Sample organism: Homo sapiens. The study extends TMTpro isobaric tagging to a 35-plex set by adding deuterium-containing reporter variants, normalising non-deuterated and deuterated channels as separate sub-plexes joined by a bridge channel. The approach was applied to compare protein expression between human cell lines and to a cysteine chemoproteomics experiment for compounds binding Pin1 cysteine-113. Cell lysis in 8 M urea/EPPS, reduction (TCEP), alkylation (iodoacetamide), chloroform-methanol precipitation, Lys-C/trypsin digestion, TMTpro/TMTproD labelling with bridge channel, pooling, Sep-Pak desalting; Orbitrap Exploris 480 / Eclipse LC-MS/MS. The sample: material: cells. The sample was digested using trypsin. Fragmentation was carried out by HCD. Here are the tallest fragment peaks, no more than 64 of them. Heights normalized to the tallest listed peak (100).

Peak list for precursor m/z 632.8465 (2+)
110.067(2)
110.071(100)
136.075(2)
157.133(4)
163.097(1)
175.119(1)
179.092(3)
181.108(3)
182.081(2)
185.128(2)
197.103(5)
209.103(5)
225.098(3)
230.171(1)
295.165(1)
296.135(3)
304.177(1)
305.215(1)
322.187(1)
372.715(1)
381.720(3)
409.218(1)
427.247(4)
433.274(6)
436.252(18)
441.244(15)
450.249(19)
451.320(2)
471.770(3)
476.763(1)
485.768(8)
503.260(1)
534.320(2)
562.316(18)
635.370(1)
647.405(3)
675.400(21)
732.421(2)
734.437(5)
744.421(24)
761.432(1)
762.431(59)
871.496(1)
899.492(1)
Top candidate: [TMTpro]-QELSHALY [99%]
Modifications: a TMTpro tag on the N-terminus; Elemental formula: C51[13C]7H90N12[15N]2O17; Precursor error: +0.0 ppm; Intensity explained: 88%; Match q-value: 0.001; Measured neutral mass: 1263.678 Da; Specificity: one end was not made by the enzyme; Stretches of unproven order: none
Annotated peaks: 110.071 is immonium H, 136.075 is immonium Y, 157.133 is internal-AL-CO, 181.108 is internal-HA-CO, 182.081 is y1, 185.128 is internal-AL, 197.103 is internal-SH-CO, 209.103 is internal-HA, 225.098 is internal-SH, 295.165 is y2, 296.135 is internal-SHA, 305.215 is cleaved tag, 322.187 is internal-HAL, 409.218 is internal-LSHA, 433.274 is b1, 441.244 is b5-H2O++, 450.249 is b5++, 476.763 is b6-H2O++, 485.768 is b6++, 503.260 is y4, 534.320 is a2, 562.316 is b2, 647.405 is a3, 675.400 is b3, 734.437 is a4, 744.421 is b4-H2O, 762.431 is b4, 871.496 is a5, 899.492 is b5